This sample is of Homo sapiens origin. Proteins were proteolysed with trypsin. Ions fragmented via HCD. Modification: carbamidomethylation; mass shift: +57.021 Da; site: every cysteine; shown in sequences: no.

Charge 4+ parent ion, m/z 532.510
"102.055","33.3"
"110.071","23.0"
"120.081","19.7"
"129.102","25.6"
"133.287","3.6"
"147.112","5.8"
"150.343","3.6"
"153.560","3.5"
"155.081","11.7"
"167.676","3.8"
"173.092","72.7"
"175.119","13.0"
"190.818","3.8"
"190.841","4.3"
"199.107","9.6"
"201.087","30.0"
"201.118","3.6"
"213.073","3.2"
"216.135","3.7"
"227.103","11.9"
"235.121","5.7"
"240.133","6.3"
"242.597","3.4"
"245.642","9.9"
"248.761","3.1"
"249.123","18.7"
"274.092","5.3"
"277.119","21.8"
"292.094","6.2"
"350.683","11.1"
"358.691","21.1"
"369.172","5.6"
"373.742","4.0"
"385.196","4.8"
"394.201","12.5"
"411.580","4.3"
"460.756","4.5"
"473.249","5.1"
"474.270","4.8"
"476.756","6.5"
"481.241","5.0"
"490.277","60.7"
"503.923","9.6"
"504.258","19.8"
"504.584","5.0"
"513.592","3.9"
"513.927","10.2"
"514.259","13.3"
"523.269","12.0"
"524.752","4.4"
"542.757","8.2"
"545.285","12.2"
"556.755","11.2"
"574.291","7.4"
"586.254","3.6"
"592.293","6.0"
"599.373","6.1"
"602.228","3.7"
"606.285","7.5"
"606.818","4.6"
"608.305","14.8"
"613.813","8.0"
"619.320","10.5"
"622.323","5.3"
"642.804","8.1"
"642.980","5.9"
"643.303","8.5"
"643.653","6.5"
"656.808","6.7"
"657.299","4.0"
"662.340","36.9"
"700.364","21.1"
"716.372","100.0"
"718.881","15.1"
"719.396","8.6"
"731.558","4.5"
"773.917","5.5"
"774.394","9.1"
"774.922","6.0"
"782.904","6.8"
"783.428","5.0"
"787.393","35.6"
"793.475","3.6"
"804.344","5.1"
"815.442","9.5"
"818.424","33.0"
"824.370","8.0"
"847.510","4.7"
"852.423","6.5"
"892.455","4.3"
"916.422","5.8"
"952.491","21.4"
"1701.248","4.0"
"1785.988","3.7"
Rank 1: AEGSM[Oxidation]AQLPHHHVPEPAFR 99%
Monoisotopic mass: 2126.0116 Da | Intensity explained: 55% | Bond coverage: 13 of 18 | From protein: Rho guanine nucleotide exchange factor 37 (ARHGEF37, A1IGU5) | Measured neutral mass: 2126.011 Da | Residues the ladder does not order: A1-E2, G3-M5, P16-F18
Identified fragments:
mz,ion
102.055,Imm-E
110.071,Imm-H
120.081,Imm-F
173.092,a2
175.119,y1
199.107,PE-CO internal
201.087,b2
227.103,PE internal
235.121,PH internal
245.642,y4²⁺
292.094,GSM[Oxidation] internal
358.691,y6²⁺
473.249,y4-NH3
476.756,y8²⁺
490.277,y4
545.285,y9²⁺
608.305,PHHHV internal
613.813,y10²⁺
619.320,y5
642.980,y17³⁺
662.340,y11²⁺
716.372,y6
718.881,y12²⁺
774.394,y13-NH3²⁺
782.904,y13²⁺
815.442,y7
818.424,y14²⁺
952.491,y8